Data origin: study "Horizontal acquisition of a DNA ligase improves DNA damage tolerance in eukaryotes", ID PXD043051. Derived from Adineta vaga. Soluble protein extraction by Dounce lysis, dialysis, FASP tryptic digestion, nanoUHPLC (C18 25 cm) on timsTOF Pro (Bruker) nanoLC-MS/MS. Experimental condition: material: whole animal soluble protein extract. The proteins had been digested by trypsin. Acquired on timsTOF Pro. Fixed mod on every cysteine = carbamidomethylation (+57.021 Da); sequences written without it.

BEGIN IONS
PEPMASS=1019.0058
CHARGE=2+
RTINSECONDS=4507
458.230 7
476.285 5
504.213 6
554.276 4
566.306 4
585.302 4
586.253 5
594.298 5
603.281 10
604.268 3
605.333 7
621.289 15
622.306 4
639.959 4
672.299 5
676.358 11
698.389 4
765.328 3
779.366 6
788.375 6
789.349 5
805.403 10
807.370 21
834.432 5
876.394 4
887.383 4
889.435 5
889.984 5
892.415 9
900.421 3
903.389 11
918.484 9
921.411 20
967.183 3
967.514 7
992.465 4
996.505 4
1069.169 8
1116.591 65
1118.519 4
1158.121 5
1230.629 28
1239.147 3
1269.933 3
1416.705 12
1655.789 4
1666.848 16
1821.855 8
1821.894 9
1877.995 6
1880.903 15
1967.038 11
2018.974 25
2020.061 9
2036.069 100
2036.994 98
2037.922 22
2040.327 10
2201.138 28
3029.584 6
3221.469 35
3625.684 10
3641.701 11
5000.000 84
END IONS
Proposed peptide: GVVDSYWNPTLEAETSLR
ID confidence: 99%
Mass error: +5.9 ppm | Matched intensity: 40% | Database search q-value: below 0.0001 | Stretches of unproven order: G1-V2, V3-S5, P9-T10, T15-R18
Peak assignments: y4 at 476.285, y5 at 605.333, y6 at 676.358, y7 at 805.403, y8 at 918.484, y10 at 1116.591, y11 at 1230.629, y12 at 1416.705, y16 at 1880.903, b5 at 458.230, b6 at 621.289, b7 at 807.370, b8 at 921.411, y7-NH3 at 788.375, b6-H2O at 603.281, b7-H2O at 789.349, b8-H2O at 903.389, p at 2036.994